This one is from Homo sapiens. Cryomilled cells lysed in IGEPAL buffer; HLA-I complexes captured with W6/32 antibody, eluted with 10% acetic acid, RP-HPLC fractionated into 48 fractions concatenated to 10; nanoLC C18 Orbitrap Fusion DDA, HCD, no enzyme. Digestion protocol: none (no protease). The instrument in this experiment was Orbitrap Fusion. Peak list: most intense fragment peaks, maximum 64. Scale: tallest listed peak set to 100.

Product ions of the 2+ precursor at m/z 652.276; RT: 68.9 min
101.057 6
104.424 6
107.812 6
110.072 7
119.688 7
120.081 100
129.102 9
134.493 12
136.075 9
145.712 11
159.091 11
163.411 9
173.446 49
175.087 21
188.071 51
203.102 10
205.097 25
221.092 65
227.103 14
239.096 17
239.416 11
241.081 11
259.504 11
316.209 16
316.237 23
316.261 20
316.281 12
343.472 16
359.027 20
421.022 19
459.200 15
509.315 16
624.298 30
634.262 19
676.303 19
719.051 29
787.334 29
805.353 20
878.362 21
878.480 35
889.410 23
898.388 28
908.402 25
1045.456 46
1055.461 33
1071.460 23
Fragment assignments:
m/z 205.097: y(1)
m/z 898.388: y(6)
m/z 1045.456: y(7)
m/z 676.303: b(5)
m/z 805.353: b(6)
m/z 241.081: b(2)-18
m/z 787.334: b(6)-18
m/z 120.081: imm F
m/z 159.091: imm W
Proposed sequence: EEFNREM[Oxidation]FW
Probability correct: 99%
Formula: C59H78N14O18S
Intensity explained: 29%
Bonds covered: 5 of 8
From protein: Cyclin-D1-binding protein 1 (CCNDBP1, O95273)
Taxon: Homo sapiens
Order taken from the database: N4-R5, M7-F8